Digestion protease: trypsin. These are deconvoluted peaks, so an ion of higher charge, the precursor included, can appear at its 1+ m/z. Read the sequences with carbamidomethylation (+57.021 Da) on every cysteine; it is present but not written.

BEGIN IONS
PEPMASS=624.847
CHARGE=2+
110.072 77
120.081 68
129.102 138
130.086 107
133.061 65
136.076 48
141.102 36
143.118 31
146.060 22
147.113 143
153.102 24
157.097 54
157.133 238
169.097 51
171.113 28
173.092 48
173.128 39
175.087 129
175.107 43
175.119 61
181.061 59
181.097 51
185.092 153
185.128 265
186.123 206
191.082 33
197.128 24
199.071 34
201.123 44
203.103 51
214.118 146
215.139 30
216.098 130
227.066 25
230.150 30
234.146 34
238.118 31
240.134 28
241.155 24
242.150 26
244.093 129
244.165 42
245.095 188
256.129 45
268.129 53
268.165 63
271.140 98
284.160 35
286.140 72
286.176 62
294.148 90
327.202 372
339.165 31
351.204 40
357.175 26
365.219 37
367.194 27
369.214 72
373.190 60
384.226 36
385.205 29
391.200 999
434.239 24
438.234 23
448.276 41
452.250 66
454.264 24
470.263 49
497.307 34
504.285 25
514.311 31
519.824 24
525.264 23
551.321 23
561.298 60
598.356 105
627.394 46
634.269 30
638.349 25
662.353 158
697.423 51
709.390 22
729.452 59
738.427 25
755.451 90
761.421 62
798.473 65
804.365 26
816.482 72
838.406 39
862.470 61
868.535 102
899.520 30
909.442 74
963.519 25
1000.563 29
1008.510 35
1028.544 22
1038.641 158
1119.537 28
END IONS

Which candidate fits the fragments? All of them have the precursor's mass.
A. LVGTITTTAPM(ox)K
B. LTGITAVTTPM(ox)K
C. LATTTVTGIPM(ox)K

Option C: LATTTVTGIPM(ox)K. Matched b and y ions by option: 3 for A, 4 for B and 10 for C.

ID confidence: firm, 99%
Interpreted peaks:
129.10: y1-H2O
130.09: y1-NH3
147.11: y1
157.13: a2
185.13: b2
230.15: y2-CH4SO
268.17: b3-H2O
286.18: b3
294.15: y2
327.20: y3-CH4SO
369.21: b4-H2O
373.19: y3-H2O
391.20: y3
470.26: b5-H2O
497.31: y5-CH4SO
504.29: y4
598.36: y6-CH4SO
662.35: y6
697.42: y7-CH4SO
761.42: y7
798.47: y8-CH4SO
862.47: y8
899.52: y9-CH4SO
963.52: y9
1000.56: y10-CH4SO